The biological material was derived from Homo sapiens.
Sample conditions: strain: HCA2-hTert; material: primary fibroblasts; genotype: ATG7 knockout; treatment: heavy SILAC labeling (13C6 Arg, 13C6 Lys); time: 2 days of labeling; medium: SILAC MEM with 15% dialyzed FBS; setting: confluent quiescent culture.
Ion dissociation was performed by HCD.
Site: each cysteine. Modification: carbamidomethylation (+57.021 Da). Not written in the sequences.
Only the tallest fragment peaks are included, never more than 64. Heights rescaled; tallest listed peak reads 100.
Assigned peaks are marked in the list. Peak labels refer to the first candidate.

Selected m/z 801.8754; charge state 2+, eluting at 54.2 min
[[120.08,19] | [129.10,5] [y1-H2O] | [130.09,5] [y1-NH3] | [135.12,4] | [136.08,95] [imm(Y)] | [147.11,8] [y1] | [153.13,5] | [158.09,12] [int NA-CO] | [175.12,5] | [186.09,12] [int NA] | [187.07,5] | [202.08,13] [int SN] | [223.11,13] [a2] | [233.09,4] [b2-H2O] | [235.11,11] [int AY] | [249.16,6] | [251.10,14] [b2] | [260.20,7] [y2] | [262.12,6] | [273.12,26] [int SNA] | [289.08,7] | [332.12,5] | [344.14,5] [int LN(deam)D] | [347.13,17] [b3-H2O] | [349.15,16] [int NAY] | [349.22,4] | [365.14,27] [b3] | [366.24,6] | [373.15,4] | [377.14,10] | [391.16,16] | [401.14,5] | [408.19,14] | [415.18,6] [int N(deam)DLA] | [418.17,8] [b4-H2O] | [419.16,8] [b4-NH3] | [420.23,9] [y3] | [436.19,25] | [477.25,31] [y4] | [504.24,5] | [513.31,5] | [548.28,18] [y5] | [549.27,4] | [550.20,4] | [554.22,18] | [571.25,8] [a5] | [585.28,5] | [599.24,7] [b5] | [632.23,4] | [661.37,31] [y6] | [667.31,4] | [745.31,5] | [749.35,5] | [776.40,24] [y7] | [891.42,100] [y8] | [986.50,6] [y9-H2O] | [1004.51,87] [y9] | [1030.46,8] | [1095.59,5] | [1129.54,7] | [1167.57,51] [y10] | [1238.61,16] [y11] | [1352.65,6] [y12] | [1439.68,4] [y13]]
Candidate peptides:
1. YSNAYLN(deam)DLAGCIK (confident)
PTMs: deamidation on N7; Formula: C70H107N17O24S; Precursor error: -2.1 ppm; Explained intensity: 76%; Backbone bonds with an ion: 13 of 13; Protein match: Aldehyde dehydrogenase 1A1 (ALDH1A1, P00352); Organism: Homo sapiens; Stretches of unproven order: none